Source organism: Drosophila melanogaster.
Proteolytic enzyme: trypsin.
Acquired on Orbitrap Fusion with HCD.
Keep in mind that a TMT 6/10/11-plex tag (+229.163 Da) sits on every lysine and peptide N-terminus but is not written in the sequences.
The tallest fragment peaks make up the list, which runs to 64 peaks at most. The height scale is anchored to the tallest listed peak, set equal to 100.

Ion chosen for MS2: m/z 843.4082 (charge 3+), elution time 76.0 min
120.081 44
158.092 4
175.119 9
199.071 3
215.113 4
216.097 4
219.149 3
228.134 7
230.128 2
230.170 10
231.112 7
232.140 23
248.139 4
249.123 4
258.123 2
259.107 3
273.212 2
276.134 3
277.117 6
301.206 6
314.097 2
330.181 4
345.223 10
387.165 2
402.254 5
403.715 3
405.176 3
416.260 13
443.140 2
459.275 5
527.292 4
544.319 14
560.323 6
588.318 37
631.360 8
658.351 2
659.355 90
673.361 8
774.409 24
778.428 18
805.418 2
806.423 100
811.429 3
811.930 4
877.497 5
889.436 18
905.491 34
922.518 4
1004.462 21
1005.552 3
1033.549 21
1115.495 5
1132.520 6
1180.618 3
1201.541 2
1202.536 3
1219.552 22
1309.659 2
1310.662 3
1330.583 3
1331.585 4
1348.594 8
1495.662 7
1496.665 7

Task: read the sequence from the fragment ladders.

The neutral mass of the precursor (m/z 843.4082, 3+) is 2527.203 Da.

Stepping through the y ions from the C-terminus, beginning from water plus a proton (19.018):
y1 175.119: +156.101 = R
y2 232.140: +57.021 = G
y3 345.223: +113.083 = L/I
y4 416.260: +71.037 = A
y5 544.319: +128.059 = Q
y6 673.361: +129.042 = E
y7 774.409: +101.048 = T
y8 889.436: +115.027 = D
y9 1004.462: +115.026 = D
y10 1132.520: +128.058 = Q
y11 1219.552: +87.032 = S
y12 1348.594: +129.042 = E
y13 1495.662: +147.068 = F
Remainder from the last y ion to MH+: 1032.55 = a gap, not read here

b series from the N-terminal end, starting value H+ (1.007):
b1 301.206: +300.199 = A with the terminal +229.16
b2 402.254: +101.048 = T
b3 459.275: +57.021 = G
b4 588.318: +129.043 = E
b5 659.355: +71.037 = A
b6 806.423: +147.068 = F
b7 905.491: +99.068 = V
b8 1033.549: +128.058 = Q
b9 1180.618: +147.069 = F
b10 1309.659: +129.041 = E

The spectrum matches ATGEAFVQFESQDDTEQALGR, whose calculated mass is 2527.203 Da. Telling L from I takes more than these masses.

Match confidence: 99%
Peak assignments: 120.081: immonium F, 158.092: y1-17, 175.119: y1, 215.113: y2-17, 216.097: internal SQ, 228.134: internal VQ, 230.170: cleaved tag, 232.140: y2, 248.139: internal QF-28, 249.123: internal FE-28, 259.107: internal FE-18, 273.212: a1, 276.134: internal QF, 277.117: internal FE, 301.206: b1, 345.223: y3, 387.165: internal QFE-18, 402.254: b2, 405.176: internal QFE, 416.260: y4, 459.275: b3, 527.292: y5-17, 544.319: y5, 560.323: a4, 588.318: b4, 631.360: a5, 659.355: b5, 673.361: y6, 774.409: y7, 778.428: a6, 806.423: b6, 877.497: a7, 889.436: y8, 905.491: b7, 1004.462: y9, 1005.552: a8, 1033.549: b8, 1115.495: y10-17, 1132.520: y10, 1180.618: b9, 1201.541: y11-18, 1202.536: y11-17, 1219.552: y11, 1309.659: b10, 1310.662: b10 iso1, 1330.583: y12-18, 1331.585: y12-18 iso1, 1348.594: y12, 1495.662: y13, 1496.665: y13 iso1